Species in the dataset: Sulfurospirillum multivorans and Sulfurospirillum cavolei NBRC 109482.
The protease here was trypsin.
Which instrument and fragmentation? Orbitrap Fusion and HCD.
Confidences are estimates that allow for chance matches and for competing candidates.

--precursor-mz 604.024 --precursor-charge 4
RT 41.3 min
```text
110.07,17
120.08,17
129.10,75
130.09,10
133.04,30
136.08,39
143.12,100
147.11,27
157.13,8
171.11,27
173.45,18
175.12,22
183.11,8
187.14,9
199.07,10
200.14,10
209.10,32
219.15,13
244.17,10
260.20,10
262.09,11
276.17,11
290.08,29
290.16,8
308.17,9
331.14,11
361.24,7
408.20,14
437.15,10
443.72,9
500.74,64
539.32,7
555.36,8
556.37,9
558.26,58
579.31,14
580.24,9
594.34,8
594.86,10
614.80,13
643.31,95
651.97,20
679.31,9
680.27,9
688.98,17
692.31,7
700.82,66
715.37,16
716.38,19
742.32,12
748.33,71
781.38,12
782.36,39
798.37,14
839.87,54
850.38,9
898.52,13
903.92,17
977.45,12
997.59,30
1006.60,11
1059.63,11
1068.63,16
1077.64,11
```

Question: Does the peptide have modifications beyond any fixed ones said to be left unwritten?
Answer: Yes, it bears carbamidomethylation on C3.

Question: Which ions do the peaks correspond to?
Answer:
175.12 y1 +R
408.20 y6^2
443.72 y7^2 +A
500.74 y8^2 +N
558.26 y9^2 +D
614.80 y10^2 +I
643.31 y11^2 +G
700.82 y12^2 +D
782.36 y13^2 +Y
839.87 y14^2 +D
903.92 y15^2 +K
977.45 y16^2 +F
651.97 y16^3
748.33 y18^3 +C(+57.02)E
171.11 b2 +GL
331.14 b3 +C(+57.02)
850.38 b7
798.37 y6-17
692.31 y12-17^2
143.12 a2
262.09 internal C(+57.02)E-28
276.17 internal FK
290.08 internal C(+57.02)E
437.15 internal C(+57.02)EF
120.08 imm. F
133.04 imm. C(cam)
136.08 imm. Y

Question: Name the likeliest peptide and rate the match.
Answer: GLC(+57.02)EFKDYDGIDNAPEERER (99%)

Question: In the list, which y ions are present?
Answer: y1, y6, y7, y8, y9, y10, y11, y12, y13, y14, y15, y16 and y18.

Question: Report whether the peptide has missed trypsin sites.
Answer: 2; cleavage was missed after K6 and R18.

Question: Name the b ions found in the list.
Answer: b2, b3 and b7.

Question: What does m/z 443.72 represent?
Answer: The peak at m/z 443.72 is y7^2: the last 7 residues (APEERER), charge 2+.